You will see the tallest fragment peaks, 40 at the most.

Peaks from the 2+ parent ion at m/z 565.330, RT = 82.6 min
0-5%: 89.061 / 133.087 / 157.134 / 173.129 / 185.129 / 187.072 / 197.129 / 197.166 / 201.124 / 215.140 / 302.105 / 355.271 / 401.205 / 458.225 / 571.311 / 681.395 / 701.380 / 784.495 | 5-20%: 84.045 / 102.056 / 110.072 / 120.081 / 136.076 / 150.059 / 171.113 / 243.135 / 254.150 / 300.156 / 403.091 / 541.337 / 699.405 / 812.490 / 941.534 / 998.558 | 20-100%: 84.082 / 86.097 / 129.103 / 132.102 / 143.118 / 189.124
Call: KLLGESALEGI 99%
PTMs: none
Molecular formula: C50H88N12O17
Monoisotopic mass: 1128.6390 Da
Share of listed intensity explained: 70%
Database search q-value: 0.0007
Species: Homo sapiens
Order taken from the database: K1-L3, G4-E5, S6-A7
Ion assignments: L/I immonium 86.10, y2 189.12, y1 132.10, K-NH3 immonium 84.08, E immonium 102.06, b7 699.41, b8 812.49, int(LE) 243.14, E-H2O immonium 84.05, y3-H2O 300.16, b9 941.53, b10 998.56, b5 541.34, y2-H2O 171.11, a8 784.50, int(LE-CO) 215.14, int(GE) 187.07, int(AL-CO) 157.13, b3 355.27, y6-H2O 571.31, int(AL) 185.13, int(ESAL) 401.21, b7-H2O 681.40

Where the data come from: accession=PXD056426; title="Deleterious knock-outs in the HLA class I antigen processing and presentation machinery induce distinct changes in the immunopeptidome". This one is from Homo sapiens. The study examines how knocking out single genes of the HLA class I antigen processing and presentation machinery (B2M, TAP1, TAP2, TAPBP, IRF2, PDIA3, ERAP1, GANAB, SPPL3, CANX, CALR) in isogenic HAP1 cells changes the presented immunopeptidome compared with wild type cells. Three biological replicates per clone were immunoprecipitated for HLA-I peptides and measured by DDA and DIA, alongside shotgun proteomics. Enzyme field: none; sample not digested. Instrument: Q Exactive HF (fragmentation by HCD).